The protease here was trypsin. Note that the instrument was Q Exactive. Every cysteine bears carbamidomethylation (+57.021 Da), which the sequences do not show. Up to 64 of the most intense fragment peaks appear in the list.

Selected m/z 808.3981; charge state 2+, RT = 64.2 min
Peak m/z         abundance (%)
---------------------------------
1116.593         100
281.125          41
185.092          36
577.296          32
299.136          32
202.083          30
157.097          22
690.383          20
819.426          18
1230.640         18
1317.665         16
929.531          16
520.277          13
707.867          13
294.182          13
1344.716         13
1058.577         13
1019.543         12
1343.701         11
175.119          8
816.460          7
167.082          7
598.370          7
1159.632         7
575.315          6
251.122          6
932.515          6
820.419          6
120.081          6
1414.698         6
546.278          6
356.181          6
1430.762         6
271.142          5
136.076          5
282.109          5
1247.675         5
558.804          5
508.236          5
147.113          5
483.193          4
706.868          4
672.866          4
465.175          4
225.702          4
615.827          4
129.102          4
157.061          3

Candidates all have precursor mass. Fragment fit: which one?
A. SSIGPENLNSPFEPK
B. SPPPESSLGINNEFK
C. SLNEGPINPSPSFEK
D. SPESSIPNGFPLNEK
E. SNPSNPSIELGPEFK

Answer: E
How many b and y ions match? 2 for A, 4 for B, 1 for C, 2 for D and 16 for E.

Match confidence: 0.99
Peaks accounted for: imm F at 120.081 | y(1)-H2O+ at 129.102 | y(1)+ at 147.113 | internal PS-CO at 157.097 | internal PS-H2O at 167.082 | internal PS at 185.092 | b(2)+ at 202.083 | a(3)+ at 271.142 | b(3)-H2O+ at 281.125 | b(3)-NH3+ at 282.109 | y(2)+ at 294.182 | b(3)+ at 299.136 | y(4)+ at 520.277 | y(10)++ at 558.804 | y(5)+ at 577.296 | y(11)++ at 615.827 | y(6)+ at 690.383 | y(13)++ at 707.867 | y(7)+ at 819.426 | y(8)+ at 932.515 | y(9)+ at 1019.543 | y(10)+ at 1116.593 | y(11)+ at 1230.640 | y(12)+ at 1317.665